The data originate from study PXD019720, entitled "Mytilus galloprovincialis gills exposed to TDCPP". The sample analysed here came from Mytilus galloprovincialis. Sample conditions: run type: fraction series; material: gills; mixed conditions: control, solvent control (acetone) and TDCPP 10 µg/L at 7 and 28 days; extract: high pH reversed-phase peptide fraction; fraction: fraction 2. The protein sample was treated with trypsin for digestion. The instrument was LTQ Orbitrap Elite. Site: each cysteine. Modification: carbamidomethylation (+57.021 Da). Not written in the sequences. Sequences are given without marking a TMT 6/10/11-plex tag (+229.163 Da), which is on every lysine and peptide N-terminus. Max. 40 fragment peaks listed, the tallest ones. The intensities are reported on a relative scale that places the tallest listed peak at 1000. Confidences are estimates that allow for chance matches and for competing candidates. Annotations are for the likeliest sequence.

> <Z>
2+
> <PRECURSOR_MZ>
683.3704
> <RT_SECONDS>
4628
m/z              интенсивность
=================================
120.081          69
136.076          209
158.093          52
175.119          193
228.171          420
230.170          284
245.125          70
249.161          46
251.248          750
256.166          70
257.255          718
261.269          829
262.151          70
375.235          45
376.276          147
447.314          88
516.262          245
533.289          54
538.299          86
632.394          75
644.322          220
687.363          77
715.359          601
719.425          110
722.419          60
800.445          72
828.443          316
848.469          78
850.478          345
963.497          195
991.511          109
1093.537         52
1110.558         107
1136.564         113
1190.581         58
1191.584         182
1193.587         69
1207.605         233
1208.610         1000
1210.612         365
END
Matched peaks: 175.119 is y1 | 262.151 is y2 | 375.235 is y3 | 538.299 is y4 | 722.419 is y6 | 850.478 is y7 | 516.262 is b3 | 644.322 is b4 | 715.359 is b5 | 828.443 is b6 | 991.511 is b7 | 158.093 is y1-NH3 | 245.125 is y2-NH3 | 687.363 is a5 | 800.445 is a6 | 136.076 is imm(Y) | 230.170 is tag ion
First choice: GNDQAIYISR [99%]
Molecular formula: C56[13C]4H97N16[15N]O19
Calculated mass: 1364.7251 Da
Precursor error: +0.8 ppm
Share of listed intensity explained: 34%
Backbone bonds with an ion: 7 of 9
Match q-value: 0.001
Protein match: Protein scribble (MGAL_10B085492, A0A8B6F0T3)